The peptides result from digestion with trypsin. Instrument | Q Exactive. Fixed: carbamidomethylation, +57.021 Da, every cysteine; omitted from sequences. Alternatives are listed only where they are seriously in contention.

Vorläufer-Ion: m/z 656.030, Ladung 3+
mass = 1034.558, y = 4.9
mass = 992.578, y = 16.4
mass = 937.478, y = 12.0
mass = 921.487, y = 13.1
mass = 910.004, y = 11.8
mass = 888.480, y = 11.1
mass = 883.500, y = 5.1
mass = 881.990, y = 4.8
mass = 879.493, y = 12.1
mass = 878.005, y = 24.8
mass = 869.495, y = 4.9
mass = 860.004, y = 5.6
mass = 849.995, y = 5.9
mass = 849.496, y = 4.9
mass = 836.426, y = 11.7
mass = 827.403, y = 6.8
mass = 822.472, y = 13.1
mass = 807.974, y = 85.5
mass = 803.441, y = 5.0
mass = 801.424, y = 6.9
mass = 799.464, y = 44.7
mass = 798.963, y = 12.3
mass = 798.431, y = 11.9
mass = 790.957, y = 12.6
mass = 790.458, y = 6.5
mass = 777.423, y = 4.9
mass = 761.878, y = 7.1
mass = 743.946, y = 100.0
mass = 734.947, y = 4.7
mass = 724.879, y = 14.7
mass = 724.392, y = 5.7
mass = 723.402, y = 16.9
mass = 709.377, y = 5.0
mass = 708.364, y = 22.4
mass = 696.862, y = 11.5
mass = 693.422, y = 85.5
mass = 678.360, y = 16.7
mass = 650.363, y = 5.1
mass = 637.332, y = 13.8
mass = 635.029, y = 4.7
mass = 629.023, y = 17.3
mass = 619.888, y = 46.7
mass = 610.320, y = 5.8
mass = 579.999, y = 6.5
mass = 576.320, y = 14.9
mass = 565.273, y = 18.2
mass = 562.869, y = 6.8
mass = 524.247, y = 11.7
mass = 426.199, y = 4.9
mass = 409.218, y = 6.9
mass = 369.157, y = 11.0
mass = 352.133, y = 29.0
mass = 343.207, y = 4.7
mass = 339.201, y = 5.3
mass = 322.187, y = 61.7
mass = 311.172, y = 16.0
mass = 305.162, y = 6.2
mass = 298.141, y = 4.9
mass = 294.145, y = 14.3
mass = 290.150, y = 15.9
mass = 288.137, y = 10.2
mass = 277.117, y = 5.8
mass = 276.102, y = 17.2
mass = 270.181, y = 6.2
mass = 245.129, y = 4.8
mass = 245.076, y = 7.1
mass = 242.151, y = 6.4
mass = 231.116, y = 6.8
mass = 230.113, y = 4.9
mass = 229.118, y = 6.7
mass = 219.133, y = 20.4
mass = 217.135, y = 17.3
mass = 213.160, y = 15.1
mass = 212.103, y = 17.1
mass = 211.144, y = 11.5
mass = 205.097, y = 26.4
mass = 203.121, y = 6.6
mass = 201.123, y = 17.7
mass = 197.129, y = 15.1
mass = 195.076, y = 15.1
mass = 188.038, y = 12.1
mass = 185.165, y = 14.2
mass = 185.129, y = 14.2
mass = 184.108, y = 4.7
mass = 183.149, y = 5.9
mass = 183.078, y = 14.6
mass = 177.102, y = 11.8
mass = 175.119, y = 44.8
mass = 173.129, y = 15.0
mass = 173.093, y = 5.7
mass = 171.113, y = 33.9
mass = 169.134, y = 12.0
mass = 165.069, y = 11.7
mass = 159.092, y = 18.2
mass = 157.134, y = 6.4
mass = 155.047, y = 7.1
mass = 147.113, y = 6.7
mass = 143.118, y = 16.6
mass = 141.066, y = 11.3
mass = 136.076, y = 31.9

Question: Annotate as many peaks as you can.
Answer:
- 175.119: y1
- 562.869: y10++
- 619.888: y11++
- 693.422: y12++
- 743.946: y13++
- 807.974: y14++
- 910.004: y16++
- 205.097: b2
- 352.133: b3
- 734.947: y13-H2O++
- 798.963: y14-H2O++
- 799.464: y14-NH3++
- 878.005: y16-CH4SO++
- 288.137: b3-CH4SO
- 177.102: a2

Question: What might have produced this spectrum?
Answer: FGM(+15.99)QTFNQALAALLLRR [very strong, 99%]
Looks chimeric with: AATDGAWDEITQALDAYR, charge 3, m/z 656.31; its peaks: y3 409.218, y4 524.247, y5 637.332, y6 708.364, y7 836.426, y8 937.478